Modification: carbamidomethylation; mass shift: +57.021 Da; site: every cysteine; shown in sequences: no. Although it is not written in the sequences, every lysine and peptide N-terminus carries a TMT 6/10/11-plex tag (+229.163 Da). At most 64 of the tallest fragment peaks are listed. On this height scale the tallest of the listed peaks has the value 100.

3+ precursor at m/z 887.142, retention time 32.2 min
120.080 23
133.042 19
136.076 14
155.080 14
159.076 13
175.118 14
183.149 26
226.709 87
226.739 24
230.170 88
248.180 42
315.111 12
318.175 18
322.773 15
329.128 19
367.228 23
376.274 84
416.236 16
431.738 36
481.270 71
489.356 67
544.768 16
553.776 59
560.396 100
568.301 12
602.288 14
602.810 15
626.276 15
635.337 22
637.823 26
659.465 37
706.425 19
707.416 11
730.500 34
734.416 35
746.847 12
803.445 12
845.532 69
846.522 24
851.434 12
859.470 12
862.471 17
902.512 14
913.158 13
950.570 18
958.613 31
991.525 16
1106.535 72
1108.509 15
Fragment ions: y1 376.274; y2 489.356; y3 560.396; y4 659.465; y5 730.500; y6 845.532; y7 958.613; b1 367.228; b2 481.270; b4 635.337; b4^2+ 318.175; b5 734.416; b6 862.471; b6^2+ 431.738; b7 991.525; b8 1106.535; b8^2+ 553.776; b9^2+ 602.288; b10^2+ 637.823; b8-H2O^2+ 544.768; a5 706.425; internal PG 155.080; internal CGP 315.111; internal PAC 329.128; internal PGVQED 626.276; C(cam) immonium 133.042; whole tag 230.170; a5 M+1 707.416; y6 M+1 846.522
Ranked matches: {"HNPGVQEDPACGPLLDAVAIK": "99%"}
Calculated monoisotopic mass: 2658.4205 Da
Intensity explained: 72%
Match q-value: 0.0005
Organism: Arabidopsis thaliana
Measured neutral mass: 2658.404 Da

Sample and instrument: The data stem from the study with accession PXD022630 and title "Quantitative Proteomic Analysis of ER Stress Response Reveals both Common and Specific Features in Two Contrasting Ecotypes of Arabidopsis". This one is from Arabidopsis thaliana. Conditions of this sample: material: whole seedlings. Enzymatic digestion was performed using trypsin. Acquisition: HCD on Q Exactive.